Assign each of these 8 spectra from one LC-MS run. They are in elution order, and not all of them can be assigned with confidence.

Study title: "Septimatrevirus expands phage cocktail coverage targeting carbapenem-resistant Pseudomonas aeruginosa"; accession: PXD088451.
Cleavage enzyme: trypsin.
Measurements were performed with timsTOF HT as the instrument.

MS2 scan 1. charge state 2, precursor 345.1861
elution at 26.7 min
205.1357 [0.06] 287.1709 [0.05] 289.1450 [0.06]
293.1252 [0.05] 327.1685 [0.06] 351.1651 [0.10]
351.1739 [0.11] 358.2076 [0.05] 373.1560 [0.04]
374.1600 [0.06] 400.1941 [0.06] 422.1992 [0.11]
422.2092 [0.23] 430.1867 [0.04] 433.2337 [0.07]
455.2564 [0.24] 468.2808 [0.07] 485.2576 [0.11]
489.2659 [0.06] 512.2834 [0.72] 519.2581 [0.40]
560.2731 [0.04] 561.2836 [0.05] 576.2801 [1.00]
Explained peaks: y3 (351.1739); y4 (422.2092); y5 (519.2581); y6 (576.2801); y3-CH4SO (287.1709); y4-CH4SO (358.2076); y6-CH4SO (512.2834); int(GPAM[Oxidation]) (373.1560)
Proposed sequence: IGPAM[Oxidation]GK (prob. 80%)

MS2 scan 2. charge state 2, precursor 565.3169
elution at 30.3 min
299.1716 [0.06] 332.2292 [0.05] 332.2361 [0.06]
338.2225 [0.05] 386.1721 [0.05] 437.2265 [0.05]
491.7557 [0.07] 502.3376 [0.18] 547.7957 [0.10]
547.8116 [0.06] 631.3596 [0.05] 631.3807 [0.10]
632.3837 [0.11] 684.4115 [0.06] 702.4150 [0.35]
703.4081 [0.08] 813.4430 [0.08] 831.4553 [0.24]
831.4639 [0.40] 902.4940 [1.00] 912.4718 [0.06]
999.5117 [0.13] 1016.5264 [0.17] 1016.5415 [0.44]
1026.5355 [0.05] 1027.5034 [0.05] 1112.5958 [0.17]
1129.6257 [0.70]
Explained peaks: y3 (332.2292); y5 (502.3376); y6 (631.3807); y7 (702.4150); y8 (831.4553); y9 (902.4940); y10 (1016.5415); b3 (299.1716); y7-H2O (684.4115); y8-H2O (813.4430); y10-NH3 (999.5117); p (1129.6257)
Proposed sequence: LNAEAEGLGKK (prob. 99%)
Molecular formula: C48H84N14O17
Matched intensity: 68%

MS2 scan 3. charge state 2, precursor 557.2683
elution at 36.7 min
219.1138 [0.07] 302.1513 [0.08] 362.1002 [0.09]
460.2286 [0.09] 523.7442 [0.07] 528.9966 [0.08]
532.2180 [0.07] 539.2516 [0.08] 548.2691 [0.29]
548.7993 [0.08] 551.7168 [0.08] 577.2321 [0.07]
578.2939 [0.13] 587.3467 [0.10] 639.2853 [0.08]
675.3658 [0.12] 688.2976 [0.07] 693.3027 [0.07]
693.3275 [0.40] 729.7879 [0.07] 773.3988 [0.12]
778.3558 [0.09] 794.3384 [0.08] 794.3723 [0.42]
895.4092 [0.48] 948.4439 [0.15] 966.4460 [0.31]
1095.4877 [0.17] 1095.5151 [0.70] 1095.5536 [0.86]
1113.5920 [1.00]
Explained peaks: y5 (578.2939); y6 (693.3275); y7 (794.3723); y8 (895.4092); y9 (966.4460); b2 (219.1138); y9-H2O (948.4439); b3-H2O (302.1513); p-H2O^2+ (548.2691)
Proposed sequence: FATTDMTAQK (prob. 98%)
Molecular formula: C47H76N12O17S
Matched intensity: 36%

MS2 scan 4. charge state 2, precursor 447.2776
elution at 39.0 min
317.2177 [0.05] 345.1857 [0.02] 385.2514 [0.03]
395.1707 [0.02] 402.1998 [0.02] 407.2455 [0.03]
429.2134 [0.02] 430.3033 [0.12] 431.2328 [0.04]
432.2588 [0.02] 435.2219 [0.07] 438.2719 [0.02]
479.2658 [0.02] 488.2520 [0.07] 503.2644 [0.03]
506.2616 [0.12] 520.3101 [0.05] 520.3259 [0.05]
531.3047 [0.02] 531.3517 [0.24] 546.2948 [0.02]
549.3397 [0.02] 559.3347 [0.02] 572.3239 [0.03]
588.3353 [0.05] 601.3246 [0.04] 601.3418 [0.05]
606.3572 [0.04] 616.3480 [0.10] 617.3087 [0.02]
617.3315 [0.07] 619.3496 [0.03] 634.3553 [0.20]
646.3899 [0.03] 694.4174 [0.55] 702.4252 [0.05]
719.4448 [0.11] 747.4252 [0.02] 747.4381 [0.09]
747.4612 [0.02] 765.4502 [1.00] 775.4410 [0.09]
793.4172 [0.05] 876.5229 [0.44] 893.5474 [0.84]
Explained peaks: y3 (317.2177); y4 (430.3033); y5 (531.3517); y6 (694.4174); y7 (765.4502); b6 (634.3553); b7 (747.4381); b6-H2O (616.3480); b6-NH3 (617.3315); a6 (606.3572); a7 (719.4448); p-H2O^2+ (438.2719); p (893.5474); int(YTLG) (435.2219)
Proposed sequence: KAYTLGIK (prob. 99%)
Molecular formula: C42H72N10O11
Matched intensity: 69%

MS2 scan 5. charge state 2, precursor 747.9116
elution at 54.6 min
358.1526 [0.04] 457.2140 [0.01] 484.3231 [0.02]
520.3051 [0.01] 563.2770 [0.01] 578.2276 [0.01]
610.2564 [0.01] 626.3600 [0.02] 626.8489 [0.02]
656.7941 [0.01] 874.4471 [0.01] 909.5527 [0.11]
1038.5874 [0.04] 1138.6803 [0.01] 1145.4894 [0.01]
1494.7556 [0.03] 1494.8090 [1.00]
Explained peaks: y4 (484.3231); y8 (909.5527); y9 (1038.5874); y11^2+ (626.3600); b3 (358.1526); b4 (457.2140); p (1494.8090)
Proposed sequence: GWNVEPEKAPVIR (prob. 90%)
Molecular formula: C68H107N19O19
Matched intensity: 90%

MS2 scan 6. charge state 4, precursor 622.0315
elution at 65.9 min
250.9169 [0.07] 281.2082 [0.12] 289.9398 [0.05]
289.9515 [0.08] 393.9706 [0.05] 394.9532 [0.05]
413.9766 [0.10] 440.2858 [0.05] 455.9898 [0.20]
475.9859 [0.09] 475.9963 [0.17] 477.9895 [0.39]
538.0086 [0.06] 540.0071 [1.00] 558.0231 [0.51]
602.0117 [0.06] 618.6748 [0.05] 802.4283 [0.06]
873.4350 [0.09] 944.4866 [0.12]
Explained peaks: nothing assigned
Proposed sequence: unknown

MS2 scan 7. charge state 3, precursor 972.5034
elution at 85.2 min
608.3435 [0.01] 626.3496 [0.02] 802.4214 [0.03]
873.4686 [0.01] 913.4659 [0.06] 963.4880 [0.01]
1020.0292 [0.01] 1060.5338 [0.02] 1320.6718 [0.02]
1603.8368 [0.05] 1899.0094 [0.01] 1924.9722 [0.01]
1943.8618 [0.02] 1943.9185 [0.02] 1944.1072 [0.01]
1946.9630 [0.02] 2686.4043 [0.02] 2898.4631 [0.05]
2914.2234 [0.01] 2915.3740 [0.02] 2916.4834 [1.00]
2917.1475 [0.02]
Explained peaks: nothing assigned
Proposed sequence: none found

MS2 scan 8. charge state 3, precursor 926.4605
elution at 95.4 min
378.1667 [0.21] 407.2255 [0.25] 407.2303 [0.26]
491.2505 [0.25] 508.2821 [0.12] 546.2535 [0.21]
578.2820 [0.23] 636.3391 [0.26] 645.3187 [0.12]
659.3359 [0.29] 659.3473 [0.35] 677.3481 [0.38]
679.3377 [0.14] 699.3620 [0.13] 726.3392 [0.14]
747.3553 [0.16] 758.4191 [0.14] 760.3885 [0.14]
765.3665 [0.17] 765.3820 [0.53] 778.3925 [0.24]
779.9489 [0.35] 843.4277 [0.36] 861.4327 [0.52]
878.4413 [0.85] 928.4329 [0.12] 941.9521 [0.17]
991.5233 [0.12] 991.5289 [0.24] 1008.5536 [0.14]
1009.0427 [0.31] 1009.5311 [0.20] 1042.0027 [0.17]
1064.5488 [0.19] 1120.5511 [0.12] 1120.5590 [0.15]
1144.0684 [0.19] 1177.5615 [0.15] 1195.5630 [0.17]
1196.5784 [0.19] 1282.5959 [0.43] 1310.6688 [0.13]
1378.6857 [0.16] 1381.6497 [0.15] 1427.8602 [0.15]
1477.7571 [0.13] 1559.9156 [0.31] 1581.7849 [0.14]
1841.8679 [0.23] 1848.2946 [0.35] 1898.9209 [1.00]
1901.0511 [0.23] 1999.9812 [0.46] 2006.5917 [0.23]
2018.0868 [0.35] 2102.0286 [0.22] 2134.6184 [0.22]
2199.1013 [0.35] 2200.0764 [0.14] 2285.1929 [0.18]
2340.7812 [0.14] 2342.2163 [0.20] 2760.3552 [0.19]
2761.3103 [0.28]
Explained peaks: nothing assigned
Proposed sequence: no confident match